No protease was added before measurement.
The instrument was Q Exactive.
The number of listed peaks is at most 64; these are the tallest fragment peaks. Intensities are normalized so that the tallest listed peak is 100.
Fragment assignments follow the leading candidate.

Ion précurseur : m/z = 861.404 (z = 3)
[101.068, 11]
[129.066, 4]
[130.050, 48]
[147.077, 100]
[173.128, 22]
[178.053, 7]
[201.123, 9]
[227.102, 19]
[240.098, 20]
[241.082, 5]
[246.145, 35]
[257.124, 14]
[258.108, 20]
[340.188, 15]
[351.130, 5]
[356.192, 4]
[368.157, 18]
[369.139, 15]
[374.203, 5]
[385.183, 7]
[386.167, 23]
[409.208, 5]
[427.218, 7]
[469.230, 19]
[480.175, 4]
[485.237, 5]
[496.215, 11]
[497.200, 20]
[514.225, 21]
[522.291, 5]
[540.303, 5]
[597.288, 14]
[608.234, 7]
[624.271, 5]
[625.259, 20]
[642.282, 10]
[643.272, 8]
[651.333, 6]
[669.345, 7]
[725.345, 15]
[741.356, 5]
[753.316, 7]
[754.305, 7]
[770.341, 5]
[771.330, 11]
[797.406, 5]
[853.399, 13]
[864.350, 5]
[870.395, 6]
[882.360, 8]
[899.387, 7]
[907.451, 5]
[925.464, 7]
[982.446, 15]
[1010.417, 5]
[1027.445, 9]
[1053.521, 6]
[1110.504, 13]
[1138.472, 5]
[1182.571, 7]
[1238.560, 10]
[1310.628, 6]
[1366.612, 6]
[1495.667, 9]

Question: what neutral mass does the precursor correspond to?
2581.190 Da, i.e. (m/z − 1.00728) × 3.

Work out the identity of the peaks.
147.077 = y1 +Q; 246.145 = y2 +V; 374.203 = y3 +Q; 201.123 = b2 +SL; 427.218 = b4 +PE; 540.303 = b5 +L; 669.345 = b6 +E; 797.406 = b7 +Q; 925.464 = b8 +Q; 1053.521 = b9 +Q; 1182.571 = b10 +E; 1310.628 = b11 +Q; 129.066 = y1-H2O; 130.050 = y1-NH3; 356.192 = y3-H2O; 485.237 = y4-H2O; 741.356 = y6-H2O; 870.395 = y7-NH3; 409.208 = b4-H2O; 522.291 = b5-H2O; 651.333 = b6-H2O; 907.451 = b8-H2O; 173.128 = a2; 340.188 = internal LPE; 368.157 = internal EQQ-H2O; 385.183 = internal QQQ; 386.167 = internal EQQ; 469.230 = internal PELE; 514.225 = internal EQQQ; 597.288 = internal PELEQ; 725.345 = internal PELEQQ

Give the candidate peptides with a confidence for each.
{"SLPELEQQQEQQQEQQQEQVQ": "99%"}

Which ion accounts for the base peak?
The signal at m/z 147.077 is annotated y1: the last residue (Q), charge 1+.

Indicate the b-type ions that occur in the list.
b2, b4, b5, b6, b7, b8, b9, b10 and b11.